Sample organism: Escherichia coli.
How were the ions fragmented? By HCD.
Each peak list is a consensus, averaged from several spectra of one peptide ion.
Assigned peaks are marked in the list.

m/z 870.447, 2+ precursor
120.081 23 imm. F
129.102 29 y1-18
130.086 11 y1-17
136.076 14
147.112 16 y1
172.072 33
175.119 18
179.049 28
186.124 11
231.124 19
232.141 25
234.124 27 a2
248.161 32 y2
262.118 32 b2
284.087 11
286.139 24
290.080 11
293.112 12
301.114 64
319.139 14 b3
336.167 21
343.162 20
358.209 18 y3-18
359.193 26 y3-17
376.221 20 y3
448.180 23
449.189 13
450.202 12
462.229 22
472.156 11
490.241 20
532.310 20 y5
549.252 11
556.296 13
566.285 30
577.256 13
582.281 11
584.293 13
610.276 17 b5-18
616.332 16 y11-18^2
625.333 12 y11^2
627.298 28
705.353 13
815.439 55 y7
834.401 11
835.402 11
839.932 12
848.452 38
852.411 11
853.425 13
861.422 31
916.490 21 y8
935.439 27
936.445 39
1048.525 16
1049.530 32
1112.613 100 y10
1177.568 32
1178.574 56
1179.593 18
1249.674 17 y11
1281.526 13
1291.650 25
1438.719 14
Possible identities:
- NFGK[Carboxy]HPVTPWGVQTK - 0.99
PTMs: carboxylation on K4
Chemical formula: C80H118N22O22
Theoretical neutral mass: 1738.8791 Da
Protein match: Large ribosomal subunit protein uL2 (rplB, P60422)
Protein's organism: Escherichia coli